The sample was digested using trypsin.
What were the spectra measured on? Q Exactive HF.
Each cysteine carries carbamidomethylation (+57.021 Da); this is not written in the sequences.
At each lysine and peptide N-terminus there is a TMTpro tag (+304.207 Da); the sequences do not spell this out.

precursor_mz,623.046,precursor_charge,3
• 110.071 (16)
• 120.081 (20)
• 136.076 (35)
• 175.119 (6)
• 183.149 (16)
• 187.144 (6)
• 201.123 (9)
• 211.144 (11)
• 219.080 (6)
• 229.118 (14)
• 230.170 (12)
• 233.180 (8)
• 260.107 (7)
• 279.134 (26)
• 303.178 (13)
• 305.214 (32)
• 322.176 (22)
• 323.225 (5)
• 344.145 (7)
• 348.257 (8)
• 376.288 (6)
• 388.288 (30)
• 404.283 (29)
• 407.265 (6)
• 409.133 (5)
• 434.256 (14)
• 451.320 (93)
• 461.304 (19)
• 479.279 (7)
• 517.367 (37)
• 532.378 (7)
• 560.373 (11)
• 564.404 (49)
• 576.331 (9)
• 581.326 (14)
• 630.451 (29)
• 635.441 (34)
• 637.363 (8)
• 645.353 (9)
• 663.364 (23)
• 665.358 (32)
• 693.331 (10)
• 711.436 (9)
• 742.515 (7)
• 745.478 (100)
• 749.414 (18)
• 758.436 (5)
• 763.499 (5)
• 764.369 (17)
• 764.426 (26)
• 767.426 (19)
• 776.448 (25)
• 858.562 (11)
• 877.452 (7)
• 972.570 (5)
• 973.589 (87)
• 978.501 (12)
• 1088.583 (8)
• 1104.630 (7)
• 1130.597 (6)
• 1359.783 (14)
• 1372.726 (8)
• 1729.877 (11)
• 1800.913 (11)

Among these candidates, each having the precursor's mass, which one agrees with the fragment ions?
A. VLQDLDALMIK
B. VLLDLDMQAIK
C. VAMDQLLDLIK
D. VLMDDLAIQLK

VLLDLDMQAIK, candidate B. Totals of matched b and y ions: 4 for A, 11 for B, 3 for C and 4 for D.

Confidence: 0.99
Identified fragments:
m/z 745.478: b4
m/z 451.320: y1
m/z 973.589: b6
m/z 564.404: y2
m/z 517.367: b2
m/z 635.441: y3
m/z 305.214: intact tag
m/z 630.451: b3
m/z 404.283: b1
m/z 229.118: int(LD)
m/z 858.562: b5
m/z 201.123: int(LD-CO)
m/z 1104.630: b7
m/z 344.145: int(DLD)
m/z 260.107: int(MQ)
m/z 376.288: a1
m/z 763.499: y4